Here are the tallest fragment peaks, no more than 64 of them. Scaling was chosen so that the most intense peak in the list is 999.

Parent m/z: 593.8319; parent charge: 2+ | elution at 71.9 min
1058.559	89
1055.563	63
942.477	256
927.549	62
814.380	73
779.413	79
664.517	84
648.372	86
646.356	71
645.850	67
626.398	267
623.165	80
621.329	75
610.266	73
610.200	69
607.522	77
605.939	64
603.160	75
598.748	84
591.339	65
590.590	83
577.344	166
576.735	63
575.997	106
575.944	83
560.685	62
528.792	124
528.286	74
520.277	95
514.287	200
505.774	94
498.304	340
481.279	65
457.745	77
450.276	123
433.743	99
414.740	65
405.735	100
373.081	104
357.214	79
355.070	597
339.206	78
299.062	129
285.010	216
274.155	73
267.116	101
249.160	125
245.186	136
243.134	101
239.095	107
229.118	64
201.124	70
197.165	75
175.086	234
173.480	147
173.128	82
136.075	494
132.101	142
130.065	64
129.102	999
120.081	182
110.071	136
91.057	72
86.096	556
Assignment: KLDKYMYLL [tentative, 50%]; alternatively KLDKYMYIL [tentative, 50%]
Mass alone cannot separate the I and L versions.
Peak identities (first sequence): 86.096 is imm. L/I | 132.101 is y1 | 136.075 is imm. Y | 245.186 is y2 | 339.206 is b3-H2O | 357.214 is b3 | 520.277 is int(LDKY) | 528.286 is b8++ | 648.372 is b5 | 779.413 is b6 | 942.477 is b7 | 1055.563 is b8 | 1058.559 is y8

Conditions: organism=Homo sapiens. The peptides were not produced by a protease digestion step. Instrument used: Orbitrap Fusion. Fragmentation used: HCD.